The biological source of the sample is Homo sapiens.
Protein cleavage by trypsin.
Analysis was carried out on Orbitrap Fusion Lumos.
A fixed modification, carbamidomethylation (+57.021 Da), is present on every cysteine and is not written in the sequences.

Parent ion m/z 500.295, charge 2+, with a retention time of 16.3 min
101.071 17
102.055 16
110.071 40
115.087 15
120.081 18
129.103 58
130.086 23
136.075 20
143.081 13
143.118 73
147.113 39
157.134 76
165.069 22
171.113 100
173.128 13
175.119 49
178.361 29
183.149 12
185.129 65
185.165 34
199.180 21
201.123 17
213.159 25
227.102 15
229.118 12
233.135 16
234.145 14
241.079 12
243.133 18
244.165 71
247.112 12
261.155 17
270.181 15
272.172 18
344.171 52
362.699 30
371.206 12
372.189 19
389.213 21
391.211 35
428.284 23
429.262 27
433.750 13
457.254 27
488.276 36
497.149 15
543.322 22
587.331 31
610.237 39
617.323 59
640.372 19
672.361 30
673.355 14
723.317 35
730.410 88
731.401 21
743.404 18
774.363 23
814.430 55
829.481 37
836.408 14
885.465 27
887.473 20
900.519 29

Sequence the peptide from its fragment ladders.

From precursor m/z 500.295 and charge 2+, the neutral mass comes to 998.575 Da.

y ions in order from the C-terminus, measured from water plus a proton (19.018):
y1 147.113: +128.095 = K
y2 261.155: +114.042 = N
y3 389.213: +128.058 = Q
y4 488.276: +99.063 = V
y5 617.323: +129.047 = E
y6 730.410: +113.087 = L/I
y7 829.481: +99.071 = V
y8 900.519: +71.038 = A
Gap from the last y ion to MH+: 99.06 = V

b series, N-terminal residue first, counted from a proton (1.007):
b2 171.113: +170.106 = a gap consistent with A + V, or G + L/I
b3 270.181: +99.068 = V

VAVLEVQNK is the matched peptide, and its calculated mass is 998.576 Da. Caveat: nothing in these steps tells L from I.

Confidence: 0.99
Marked peaks: 171.113 b2; 730.410 y6; 143.118 a2; 617.323 y5; 129.103 y1-H2O; 147.113 y1; 829.481 y7; 488.276 y4; 900.519 y8; 130.086 y1-NH3; 389.213 y3; 372.189 y3-NH3; 101.071 imm(Q); 261.155 y2; 102.055 imm(E); 270.181 b3; 371.206 y3-H2O